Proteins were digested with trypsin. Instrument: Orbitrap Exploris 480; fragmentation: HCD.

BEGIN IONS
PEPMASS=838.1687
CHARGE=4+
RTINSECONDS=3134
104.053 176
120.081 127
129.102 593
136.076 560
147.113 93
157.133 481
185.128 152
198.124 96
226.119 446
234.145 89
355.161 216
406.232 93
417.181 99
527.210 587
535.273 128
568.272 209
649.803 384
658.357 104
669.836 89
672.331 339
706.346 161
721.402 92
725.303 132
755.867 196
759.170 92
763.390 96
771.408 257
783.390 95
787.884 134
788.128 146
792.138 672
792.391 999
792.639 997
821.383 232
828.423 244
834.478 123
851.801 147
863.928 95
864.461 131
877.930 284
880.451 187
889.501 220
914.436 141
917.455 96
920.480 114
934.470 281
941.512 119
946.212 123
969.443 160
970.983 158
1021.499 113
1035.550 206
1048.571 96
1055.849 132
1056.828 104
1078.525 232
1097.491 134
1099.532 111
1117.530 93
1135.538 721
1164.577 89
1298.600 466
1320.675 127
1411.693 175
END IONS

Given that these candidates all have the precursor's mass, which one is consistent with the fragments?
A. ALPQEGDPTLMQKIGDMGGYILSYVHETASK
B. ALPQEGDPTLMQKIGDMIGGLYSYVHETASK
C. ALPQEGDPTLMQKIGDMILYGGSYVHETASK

Which one? C, ALPQEGDPTLMQKIGDMILYGGSYVHETASK.

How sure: firm
Matched peaks: 792.391 -> y29⁴⁺+i | 792.639 -> y29⁴⁺+2i | 1135.538 -> y11 | 792.138 -> y29⁴⁺ | 129.102 -> y1-H2O | 527.210 -> int PQEGD | 136.076 -> immonium Y | 157.133 -> a2 | 1298.600 -> y12 | 226.119 -> int PQ | 649.803 -> y12²⁺ | 672.331 -> y6 | 934.470 -> y8 | 771.408 -> y7 | 828.423 -> y15²⁺ | 1078.525 -> y10 | 355.161 -> int PQE | 568.272 -> y11²⁺ | 880.451 -> y24³⁺ | 104.053 -> immonium M | 1411.693 -> y13 | 706.346 -> y13²⁺ | 970.983 -> y18²⁺ | 185.128 -> b2 | 914.436 -> y17²⁺ | 1055.849 -> y29³⁺ | 535.273 -> y5 | 1021.499 -> y9 | 1099.532 -> b20-NH3²⁺ | 417.181 -> int IGDM | 198.124 -> int PQ-CO | 406.232 -> y4 | 147.113 -> y1 | 1117.530 -> y11-H2O | 234.145 -> y2 | 1164.577 -> y21²⁺